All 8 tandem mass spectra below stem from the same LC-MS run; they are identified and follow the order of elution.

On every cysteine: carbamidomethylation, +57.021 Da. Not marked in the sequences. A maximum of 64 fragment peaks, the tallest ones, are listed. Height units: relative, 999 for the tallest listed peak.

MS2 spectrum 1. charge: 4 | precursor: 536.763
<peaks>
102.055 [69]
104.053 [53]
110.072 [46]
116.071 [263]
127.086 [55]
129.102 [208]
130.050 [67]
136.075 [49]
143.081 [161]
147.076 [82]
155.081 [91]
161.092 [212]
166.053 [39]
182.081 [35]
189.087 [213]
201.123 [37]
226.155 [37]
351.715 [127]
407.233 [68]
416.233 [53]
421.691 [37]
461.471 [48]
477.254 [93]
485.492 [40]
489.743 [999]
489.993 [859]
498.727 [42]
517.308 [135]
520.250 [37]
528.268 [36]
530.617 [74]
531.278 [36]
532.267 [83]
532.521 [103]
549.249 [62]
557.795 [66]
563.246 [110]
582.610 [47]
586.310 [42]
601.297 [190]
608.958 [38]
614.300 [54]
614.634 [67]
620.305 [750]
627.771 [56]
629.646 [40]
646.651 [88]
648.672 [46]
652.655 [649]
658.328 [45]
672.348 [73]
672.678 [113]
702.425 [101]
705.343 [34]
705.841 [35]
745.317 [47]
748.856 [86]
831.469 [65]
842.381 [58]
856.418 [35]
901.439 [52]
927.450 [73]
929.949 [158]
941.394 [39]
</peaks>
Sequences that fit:
1. STPGGASRDGSGPGEEGKQRTL - 0.90
Fragment matches:
- 517.308: y4
- 702.425: y6
- 351.715: y6^2
- 831.469: y7
- 416.233: y7^2
- 557.795: y10^2
- 586.310: y11^2
- 658.328: y13^2
- 901.439: y18^2
- 601.297: y18^3
- 929.949: y19^2
- 620.305: y19^3
- 652.655: y20^3
- 489.743: y20^4
- 189.087: b2
- 407.233: y7-H2O^2
- 161.092: a2
- 532.267: parent-H2O^4
- 102.055: E immonium
- 489.993: y20^4 isotope
- 532.521: parent-H2O^4 isotope

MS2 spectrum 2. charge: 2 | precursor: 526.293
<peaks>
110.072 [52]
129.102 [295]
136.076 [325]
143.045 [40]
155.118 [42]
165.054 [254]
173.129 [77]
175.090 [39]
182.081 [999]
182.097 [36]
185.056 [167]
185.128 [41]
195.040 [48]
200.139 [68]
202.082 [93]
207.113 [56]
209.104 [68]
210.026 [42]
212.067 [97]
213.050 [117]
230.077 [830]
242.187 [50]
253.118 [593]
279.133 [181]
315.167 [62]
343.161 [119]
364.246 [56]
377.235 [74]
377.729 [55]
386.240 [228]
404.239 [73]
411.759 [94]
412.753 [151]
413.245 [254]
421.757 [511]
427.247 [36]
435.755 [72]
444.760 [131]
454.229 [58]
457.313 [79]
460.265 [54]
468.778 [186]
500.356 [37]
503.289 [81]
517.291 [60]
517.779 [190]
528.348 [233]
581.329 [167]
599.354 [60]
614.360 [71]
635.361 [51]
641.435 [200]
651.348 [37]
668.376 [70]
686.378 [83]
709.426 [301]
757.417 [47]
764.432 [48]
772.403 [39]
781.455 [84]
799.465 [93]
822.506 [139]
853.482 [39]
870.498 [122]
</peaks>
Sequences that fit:
1. DNLKKSIAY - 0.99
Fragment matches:
- 182.081: y1
- 253.118: y2
- 581.329: y5
- 709.426: y6
- 822.506: y7
- 411.759: y7^2
- 468.778: y8^2
- 230.077: b2
- 343.161: b3
- 599.354: b5
- 686.378: b6
- 799.465: b7
- 870.498: b8
- 435.755: b8^2
- 460.265: y8-NH3^2
- 212.067: b2-H2O
- 213.050: b2-NH3
- 454.229: b4-NH3
- 668.376: b6-H2O
- 781.455: b7-H2O
- 853.482: b8-NH3
- 202.082: a2
- 315.167: a3
- 517.291: parent-H2O^2
- 517.779: parent-NH3^2
- 185.128: internal IA
- 242.187: internal LK
- 457.313: internal LKKS
- 136.076: Y immonium

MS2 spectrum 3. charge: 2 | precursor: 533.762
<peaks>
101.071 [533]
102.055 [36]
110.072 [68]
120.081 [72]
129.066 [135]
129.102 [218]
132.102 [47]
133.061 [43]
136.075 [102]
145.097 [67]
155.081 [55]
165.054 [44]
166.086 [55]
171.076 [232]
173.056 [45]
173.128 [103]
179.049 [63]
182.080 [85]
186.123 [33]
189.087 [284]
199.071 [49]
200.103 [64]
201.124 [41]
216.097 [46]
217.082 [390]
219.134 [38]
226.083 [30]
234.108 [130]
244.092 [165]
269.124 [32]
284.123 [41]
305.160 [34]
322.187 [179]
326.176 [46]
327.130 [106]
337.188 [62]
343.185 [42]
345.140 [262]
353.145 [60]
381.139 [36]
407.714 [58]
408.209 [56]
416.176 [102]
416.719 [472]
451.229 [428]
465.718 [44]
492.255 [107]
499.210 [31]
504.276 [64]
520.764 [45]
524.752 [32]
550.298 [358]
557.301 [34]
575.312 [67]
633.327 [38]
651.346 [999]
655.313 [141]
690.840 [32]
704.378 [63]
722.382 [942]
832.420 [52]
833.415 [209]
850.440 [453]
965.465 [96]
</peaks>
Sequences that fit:
1. TDQATVERF - 0.99
Fragment matches:
- 166.086: y1
- 322.187: y2
- 451.229: y3
- 550.298: y4
- 651.346: y5
- 326.176: y5^2
- 722.382: y6
- 850.440: y7
- 965.465: y8
- 217.082: b2
- 345.140: b3
- 416.176: b4
- 305.160: y2-NH3
- 704.378: y6-H2O
- 833.415: y7-NH3
- 416.719: y7-H2O^2
- 199.071: b2-H2O
- 327.130: b3-H2O
- 499.210: b5-H2O
- 189.087: a2
- 524.752: parent-H2O^2
- 173.128: internal TV-CO
- 200.103: internal QA
- 201.124: internal TV
- 216.097: internal DQ-CO
- 244.092: internal DQ
- 101.071: Q immonium
- 102.055: E immonium
- 120.081: F immonium

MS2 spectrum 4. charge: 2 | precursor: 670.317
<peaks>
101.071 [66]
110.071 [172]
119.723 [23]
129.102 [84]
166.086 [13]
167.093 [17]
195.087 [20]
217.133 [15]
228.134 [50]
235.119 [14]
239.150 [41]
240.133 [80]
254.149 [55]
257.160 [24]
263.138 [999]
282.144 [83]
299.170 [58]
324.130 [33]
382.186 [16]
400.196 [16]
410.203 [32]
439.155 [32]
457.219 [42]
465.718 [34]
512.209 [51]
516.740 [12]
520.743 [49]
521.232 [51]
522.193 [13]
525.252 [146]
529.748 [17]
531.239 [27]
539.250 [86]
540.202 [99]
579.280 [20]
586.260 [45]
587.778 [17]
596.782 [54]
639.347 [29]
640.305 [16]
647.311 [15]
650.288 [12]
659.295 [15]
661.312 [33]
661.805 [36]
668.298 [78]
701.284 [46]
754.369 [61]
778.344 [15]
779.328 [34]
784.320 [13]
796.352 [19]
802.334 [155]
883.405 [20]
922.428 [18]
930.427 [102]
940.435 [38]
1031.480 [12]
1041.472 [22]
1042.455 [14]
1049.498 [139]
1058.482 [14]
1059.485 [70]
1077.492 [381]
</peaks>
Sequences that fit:
1. [-17.0265]-QAVQKTDEGHPF - 0.99
Fragment matches:
- 166.086: y1
- 263.138: y2
- 400.196: y3
- 457.219: y4
- 586.260: y5
- 701.284: y6
- 802.334: y7
- 930.427: y8
- 465.718: y8^2
- 1058.482: y9
- 529.748: y9^2
- 579.280: y10^2
- 282.144: b3
- 410.203: b4
- 639.347: b6
- 754.369: b7
- 883.405: b8
- 940.435: b9
- 1077.492: b10
- 539.250: b10^2
- 587.778: b11^2
- 382.186: y3-H2O
- 784.320: y7-H2O
- 520.743: y9-H2O^2
- 521.232: y9-NH3^2
- 922.428: b9-H2O
- 1059.485: b10-H2O
- 254.149: a3
- 1049.498: a10
- 661.312: parent-H2O^2
- 661.805: parent-NH3^2
- 167.093: internal GH-CO
- 195.087: internal GH
- 228.134: internal VQ
- 235.119: internal HP
- 257.160: internal QK
- 299.170: internal AVQ
- 324.130: internal EGH
- 439.155: internal DEGH
- 101.071: Q immonium
- 110.071: H immonium

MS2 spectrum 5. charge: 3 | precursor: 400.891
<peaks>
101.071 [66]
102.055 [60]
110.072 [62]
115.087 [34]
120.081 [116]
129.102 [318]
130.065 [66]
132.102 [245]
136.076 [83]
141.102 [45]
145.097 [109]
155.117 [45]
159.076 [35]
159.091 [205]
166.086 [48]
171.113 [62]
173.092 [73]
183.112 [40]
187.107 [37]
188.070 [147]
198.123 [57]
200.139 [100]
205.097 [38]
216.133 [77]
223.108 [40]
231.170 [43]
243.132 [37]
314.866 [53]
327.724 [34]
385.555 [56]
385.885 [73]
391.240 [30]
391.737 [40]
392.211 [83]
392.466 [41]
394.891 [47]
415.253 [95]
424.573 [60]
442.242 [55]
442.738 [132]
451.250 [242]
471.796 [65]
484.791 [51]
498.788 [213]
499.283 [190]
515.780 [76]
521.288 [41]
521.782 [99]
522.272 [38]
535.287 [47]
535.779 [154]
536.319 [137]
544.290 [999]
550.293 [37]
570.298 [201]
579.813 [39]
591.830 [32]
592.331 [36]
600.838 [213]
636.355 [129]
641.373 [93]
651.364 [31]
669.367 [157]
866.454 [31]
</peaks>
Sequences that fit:
1. LGGRQIRTNW - 0.90
Fragment matches:
- 205.097: y1
- 515.780: y8^2
- 544.290: y9^2
- 171.113: b2
- 391.240: b7^2
- 498.788: b9^2
- 535.287: y9-H2O^2
- 535.779: y9-NH3^2
- 200.139: a3
- 394.891: parent-H2O^3
- 101.071: Q immonium
- 159.091: W immonium

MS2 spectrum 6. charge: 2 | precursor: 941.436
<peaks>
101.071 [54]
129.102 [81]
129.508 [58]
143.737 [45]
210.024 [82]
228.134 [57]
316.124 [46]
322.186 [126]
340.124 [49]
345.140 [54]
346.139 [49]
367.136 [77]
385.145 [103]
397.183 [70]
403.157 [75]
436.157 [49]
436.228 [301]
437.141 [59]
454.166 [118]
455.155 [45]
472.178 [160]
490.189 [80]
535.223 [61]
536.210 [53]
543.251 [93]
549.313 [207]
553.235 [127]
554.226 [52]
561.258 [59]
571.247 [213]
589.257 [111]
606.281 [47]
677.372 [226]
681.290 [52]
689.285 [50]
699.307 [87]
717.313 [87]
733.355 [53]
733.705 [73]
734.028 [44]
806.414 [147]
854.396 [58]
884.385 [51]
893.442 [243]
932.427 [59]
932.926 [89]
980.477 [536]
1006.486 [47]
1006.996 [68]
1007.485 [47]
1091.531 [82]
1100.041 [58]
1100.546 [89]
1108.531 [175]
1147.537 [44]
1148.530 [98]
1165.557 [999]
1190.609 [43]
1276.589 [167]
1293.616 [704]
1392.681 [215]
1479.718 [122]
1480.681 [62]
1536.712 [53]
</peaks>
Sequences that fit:
1. SSGGGGSVQGQSSEQLNRF - 0.99
Fragment matches:
- 322.186: y2
- 436.228: y3
- 549.313: y4
- 677.372: y5
- 806.414: y6
- 893.442: y7
- 980.477: y8
- 1108.531: y9
- 1165.557: y10
- 1293.616: y11
- 1392.681: y12
- 1479.718: y13
- 854.396: y17^2
- 346.139: b5
- 403.157: b6
- 490.189: b7
- 589.257: b8
- 717.313: b9
- 1147.537: y10-H2O
- 1148.530: y10-NH3
- 1276.589: y11-NH3
- 385.145: b6-H2O
- 472.178: b7-H2O
- 571.247: b8-H2O
- 699.307: b9-H2O
- 884.385: b11-H2O
- 561.258: a8
- 932.427: parent-H2O^2
- 932.926: parent-NH3^2
- 228.134: internal VQ
- 345.140: internal SEQ
- 101.071: Q immonium

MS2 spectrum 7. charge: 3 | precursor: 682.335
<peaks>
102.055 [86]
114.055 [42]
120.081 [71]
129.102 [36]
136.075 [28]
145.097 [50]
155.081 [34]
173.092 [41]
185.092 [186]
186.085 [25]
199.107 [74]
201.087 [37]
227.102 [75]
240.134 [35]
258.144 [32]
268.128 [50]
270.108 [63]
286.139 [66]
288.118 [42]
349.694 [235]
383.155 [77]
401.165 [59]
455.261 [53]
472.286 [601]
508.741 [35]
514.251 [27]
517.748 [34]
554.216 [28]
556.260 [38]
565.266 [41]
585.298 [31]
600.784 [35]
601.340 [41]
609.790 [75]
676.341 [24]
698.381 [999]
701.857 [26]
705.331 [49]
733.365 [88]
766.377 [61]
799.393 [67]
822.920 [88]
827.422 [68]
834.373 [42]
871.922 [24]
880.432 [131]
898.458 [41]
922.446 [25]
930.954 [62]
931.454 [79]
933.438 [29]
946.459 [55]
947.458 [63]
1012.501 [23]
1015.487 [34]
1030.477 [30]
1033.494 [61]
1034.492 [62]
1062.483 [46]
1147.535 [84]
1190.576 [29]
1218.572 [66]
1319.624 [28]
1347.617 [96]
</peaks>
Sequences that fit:
1. [+42.0106]-AATDLERFSNAEPEPRSL - 0.99
Fragment matches:
- 472.286: y4
- 698.381: y6
- 349.694: y6^2
- 827.422: y7
- 898.458: y8
- 1012.501: y9
- 701.857: y12^2
- 766.377: y13^2
- 822.920: y14^2
- 880.432: y15^2
- 930.954: y16^2
- 114.055: b1
- 185.092: b2
- 286.139: b3
- 401.165: b4
- 514.251: b5
- 799.393: b7
- 946.459: b8
- 1033.494: b9
- 1147.535: b10
- 1218.572: b11
- 609.790: b11^2
- 1347.617: b12
- 455.261: y4-NH3
- 871.922: y15-NH3^2
- 922.446: y16-NH3^2
- 268.128: b3-H2O
- 383.155: b4-H2O
- 1015.487: b9-H2O
- 508.741: b9-NH3^2
- 565.266: b10-H2O^2
- 600.784: b11-H2O^2
- 258.144: a3
- 1190.576: a11
- 1319.624: a12
- 145.097: internal AT-CO
- 155.081: internal AT-H2O
- 173.092: internal AT
- 199.107: internal EP-CO
- 201.087: internal AE
- 227.102: internal EP
- 270.108: internal ATD-H2O
- 288.118: internal ATD
- 102.055: E immonium
- 120.081: F immonium
- 931.454: y16^2 isotope
- 947.458: b8 isotope
- 1034.492: b9 isotope

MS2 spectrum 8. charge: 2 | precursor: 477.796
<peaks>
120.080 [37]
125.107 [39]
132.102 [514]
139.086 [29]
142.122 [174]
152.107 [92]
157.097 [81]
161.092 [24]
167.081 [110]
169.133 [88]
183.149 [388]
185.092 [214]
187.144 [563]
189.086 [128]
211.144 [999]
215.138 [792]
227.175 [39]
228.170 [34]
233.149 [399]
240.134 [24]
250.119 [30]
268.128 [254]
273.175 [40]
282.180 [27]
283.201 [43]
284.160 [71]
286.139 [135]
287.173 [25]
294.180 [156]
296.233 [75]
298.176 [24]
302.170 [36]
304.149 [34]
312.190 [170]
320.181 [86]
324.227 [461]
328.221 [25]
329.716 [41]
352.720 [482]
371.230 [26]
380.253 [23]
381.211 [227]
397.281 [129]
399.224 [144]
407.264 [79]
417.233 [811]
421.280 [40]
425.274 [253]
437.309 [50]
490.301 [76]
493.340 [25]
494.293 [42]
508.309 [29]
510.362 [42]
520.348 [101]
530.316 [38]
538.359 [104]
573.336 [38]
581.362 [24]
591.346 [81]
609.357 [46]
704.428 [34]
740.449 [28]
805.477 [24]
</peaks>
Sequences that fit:
1. LTPLIPSTL - 0.99
Fragment matches:
- 132.102: y1
- 233.149: y2
- 320.181: y3
- 417.233: y4
- 530.316: y5
- 740.449: y7
- 215.138: b2
- 312.190: b3
- 425.274: b4
- 538.359: b5
- 302.170: y3-H2O
- 399.224: y4-H2O
- 294.180: b3-H2O
- 407.264: b4-H2O
- 520.348: b5-H2O
- 704.428: b7-H2O
- 805.477: b8-H2O
- 187.144: a2
- 397.281: a4
- 510.362: a5
- 157.097: internal PS-CO
- 161.092: internal ST-CO
- 167.081: internal PS-H2O
- 183.149: internal PL-CO
- 185.092: internal PS
- 189.086: internal ST
- 211.144: internal PL
- 227.175: internal LI
- 268.128: internal PST-H2O
- 286.139: internal PST
- 298.176: internal IPS
- 324.227: internal PLI
- 421.280: internal PLIP
- 508.309: internal PLIPS
- 609.357: internal PLIPST

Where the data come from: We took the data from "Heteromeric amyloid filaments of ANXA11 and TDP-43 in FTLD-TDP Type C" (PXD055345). Sample organism: Homo sapiens. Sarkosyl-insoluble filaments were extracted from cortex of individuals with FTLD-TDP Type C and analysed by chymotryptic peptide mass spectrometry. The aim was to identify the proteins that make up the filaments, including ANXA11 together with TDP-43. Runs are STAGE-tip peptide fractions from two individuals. Sarkosyl-insoluble filaments, HFIP disassembly, urea, reduction/alkylation, chymotrypsin digestion, STAGE-tip fractionation (5-60% MeCN), nanoLC C18, Q Exactive Plus, DDA top15. The sample was digested using chymotrypsin. Which instrument and fragmentation? Q Exactive Plus and HCD.